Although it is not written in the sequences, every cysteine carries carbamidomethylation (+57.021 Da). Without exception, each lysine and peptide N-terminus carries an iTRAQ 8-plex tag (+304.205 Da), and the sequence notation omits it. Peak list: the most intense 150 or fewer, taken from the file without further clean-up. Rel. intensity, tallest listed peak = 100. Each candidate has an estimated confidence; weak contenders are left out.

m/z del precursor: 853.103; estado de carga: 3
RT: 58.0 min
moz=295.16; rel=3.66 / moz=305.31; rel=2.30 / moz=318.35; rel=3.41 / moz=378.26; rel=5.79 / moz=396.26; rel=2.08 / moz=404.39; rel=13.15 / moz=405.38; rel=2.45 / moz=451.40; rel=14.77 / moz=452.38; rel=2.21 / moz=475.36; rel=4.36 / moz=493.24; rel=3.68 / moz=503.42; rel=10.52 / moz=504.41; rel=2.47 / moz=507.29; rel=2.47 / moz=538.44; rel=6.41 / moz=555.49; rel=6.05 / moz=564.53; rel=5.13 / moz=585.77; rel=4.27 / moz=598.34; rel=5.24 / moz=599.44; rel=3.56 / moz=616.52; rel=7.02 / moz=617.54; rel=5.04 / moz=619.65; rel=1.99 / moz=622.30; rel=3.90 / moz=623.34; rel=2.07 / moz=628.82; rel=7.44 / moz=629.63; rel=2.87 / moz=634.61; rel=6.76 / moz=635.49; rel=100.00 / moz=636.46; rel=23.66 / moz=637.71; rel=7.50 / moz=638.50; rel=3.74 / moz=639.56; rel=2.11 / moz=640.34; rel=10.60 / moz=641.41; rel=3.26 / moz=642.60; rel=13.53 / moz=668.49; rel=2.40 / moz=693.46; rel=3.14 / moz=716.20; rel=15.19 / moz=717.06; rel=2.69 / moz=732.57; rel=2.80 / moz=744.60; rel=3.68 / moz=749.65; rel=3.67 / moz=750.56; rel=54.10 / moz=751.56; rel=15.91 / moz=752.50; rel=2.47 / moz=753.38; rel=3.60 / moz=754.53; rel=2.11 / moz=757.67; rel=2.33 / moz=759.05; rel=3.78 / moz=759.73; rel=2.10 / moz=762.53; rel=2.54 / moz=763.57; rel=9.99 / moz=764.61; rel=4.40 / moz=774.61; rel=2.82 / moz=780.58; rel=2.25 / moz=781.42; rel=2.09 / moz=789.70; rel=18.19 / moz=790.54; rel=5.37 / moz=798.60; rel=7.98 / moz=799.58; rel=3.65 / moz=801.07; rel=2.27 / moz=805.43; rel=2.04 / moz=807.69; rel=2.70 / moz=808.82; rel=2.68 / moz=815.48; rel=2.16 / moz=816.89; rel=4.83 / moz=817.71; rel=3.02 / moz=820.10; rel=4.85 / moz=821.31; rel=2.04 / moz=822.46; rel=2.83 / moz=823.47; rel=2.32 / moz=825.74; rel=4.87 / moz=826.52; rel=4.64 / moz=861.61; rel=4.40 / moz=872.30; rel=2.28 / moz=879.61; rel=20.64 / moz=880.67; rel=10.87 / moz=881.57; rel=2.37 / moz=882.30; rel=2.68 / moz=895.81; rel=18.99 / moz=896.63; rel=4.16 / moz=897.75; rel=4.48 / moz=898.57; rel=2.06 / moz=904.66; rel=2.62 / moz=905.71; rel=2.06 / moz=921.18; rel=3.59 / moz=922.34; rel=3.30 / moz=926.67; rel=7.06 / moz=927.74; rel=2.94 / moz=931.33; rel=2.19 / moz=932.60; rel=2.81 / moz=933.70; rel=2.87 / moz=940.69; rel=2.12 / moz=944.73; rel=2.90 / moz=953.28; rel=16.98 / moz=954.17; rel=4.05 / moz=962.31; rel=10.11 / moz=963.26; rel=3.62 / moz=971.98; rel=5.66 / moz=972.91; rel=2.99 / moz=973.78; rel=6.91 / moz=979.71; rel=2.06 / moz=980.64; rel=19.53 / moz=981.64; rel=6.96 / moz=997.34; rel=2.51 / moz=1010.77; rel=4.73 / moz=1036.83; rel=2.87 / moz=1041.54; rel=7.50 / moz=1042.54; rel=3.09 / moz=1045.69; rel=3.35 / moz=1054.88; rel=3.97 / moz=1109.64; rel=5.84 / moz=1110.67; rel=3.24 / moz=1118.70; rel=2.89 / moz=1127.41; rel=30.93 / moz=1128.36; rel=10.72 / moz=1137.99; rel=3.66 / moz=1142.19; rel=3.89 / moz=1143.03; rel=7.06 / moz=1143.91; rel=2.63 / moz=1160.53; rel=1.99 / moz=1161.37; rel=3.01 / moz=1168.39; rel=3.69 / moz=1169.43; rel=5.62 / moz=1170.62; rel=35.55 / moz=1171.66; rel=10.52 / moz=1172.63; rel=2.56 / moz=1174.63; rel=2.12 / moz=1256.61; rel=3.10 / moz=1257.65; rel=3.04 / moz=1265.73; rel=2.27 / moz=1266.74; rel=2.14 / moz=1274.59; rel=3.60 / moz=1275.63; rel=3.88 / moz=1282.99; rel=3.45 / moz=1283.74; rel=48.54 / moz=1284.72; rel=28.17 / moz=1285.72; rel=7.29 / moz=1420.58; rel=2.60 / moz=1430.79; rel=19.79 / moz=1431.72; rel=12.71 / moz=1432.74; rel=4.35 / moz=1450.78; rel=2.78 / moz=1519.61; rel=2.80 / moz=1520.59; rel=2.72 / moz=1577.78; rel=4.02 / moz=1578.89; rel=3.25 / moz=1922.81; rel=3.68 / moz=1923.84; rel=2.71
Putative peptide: VVLM[Oxidation]YDEIFM[Oxidation]TEDPSK - 99%
Modified residues: oxidation on M4 and oxidation on M10
Chemical formula: C100[13C]14H181N23[15N]2O36S2
Theoretical neutral mass: 2556.2953 Da
Intensity explained: 63%
Bond coverage: 15 of 15
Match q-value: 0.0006
Protein match: RCG57700, isoform CRA_a (Armh3, A6JHK3)
Precursor neutral mass: 2556.287 Da
Order taken from the database: none
Matched peaks:
- 404.39: b1
- 405.38: b1 isotope
- 451.40: y1
- 452.38: y1 isotope
- 503.42: b2
- 504.41: b2 isotope
- 538.44: y2
- 616.52: b3
- 635.49: y3
- 636.46: y3 isotope
- 642.60: b8++
- 716.20: b9++
- 750.56: y4
- 751.56: y4 isotope
- 759.05: y10++
- 763.57: b4
- 764.61: b4 isotope
- 789.70: b10++
- 879.61: y5
- 880.67: y5 isotope
- 895.81: b12-H2O++
- 926.67: b5
- 927.74: b5 isotope
- 953.28: b13-H2O++
- 962.31: b13++
- 980.64: y6
- 981.64: y6 isotope
- 1041.54: b6
- 1042.54: b6 isotope
- 1109.64: y7-H2O
- 1127.41: y7
- 1128.36: y7 isotope
- 1170.62: b7
- 1171.66: b7 isotope
- 1283.74: b8
- 1284.72: b8 isotope
- 1430.79: b9
- 1431.72: b9 isotope
- 1577.78: b10
- 1578.89: b10 isotope

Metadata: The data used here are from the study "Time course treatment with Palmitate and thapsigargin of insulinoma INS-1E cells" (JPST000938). Species of origin: Rattus rattus. Experimental condition: material: INS-1E insulinoma cells; strain: INS-1E. Digestion of the proteins employed trypsin. Spectra were recorded on LTQ Orbitrap Velos using CID fragmentation. Expect fragment mass errors of up to 0.5 m/z.